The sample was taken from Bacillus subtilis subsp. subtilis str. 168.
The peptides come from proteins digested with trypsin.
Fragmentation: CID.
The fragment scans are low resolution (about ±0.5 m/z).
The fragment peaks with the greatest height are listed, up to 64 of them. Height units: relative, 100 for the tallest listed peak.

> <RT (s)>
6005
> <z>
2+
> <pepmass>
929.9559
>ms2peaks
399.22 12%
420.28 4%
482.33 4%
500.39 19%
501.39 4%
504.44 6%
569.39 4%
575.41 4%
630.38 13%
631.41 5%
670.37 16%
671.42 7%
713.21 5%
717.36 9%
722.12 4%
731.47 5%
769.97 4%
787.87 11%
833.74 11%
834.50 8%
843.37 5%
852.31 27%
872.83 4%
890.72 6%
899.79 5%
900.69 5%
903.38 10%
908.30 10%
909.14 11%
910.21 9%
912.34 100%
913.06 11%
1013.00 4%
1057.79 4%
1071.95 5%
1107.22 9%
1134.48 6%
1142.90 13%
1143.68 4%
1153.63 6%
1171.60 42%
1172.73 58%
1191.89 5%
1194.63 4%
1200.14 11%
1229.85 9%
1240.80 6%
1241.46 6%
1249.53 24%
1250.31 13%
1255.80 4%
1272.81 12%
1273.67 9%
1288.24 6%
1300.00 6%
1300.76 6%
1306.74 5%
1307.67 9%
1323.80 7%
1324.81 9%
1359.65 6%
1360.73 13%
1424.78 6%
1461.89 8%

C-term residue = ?
Lysine [K].

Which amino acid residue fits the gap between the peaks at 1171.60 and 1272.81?
A gap of 101.21 fits threonine (T), residue mass 101.05.

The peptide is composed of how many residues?
17 residues.

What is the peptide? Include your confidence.
(+43.01)-LEITSTPNQDSPLSEGK [85%]

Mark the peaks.
  399.22 b3
  420.28 y4
  482.33 b4-H2O
  500.39 b4
  501.39 b4 13C
  569.39 b5-H2O
  630.38 y6
  631.41 y6 13C
  670.37 b6-H2O
  671.42 b6-H2O 13C
  717.36 y7
  787.87 y15²⁺
  852.31 y16²⁺
  1153.63 y11-H2O
  1171.60 y11
  1229.85 b11
  1255.80 y12-NH3
  1272.81 y12
  1273.67 y12 13C
  1359.65 y13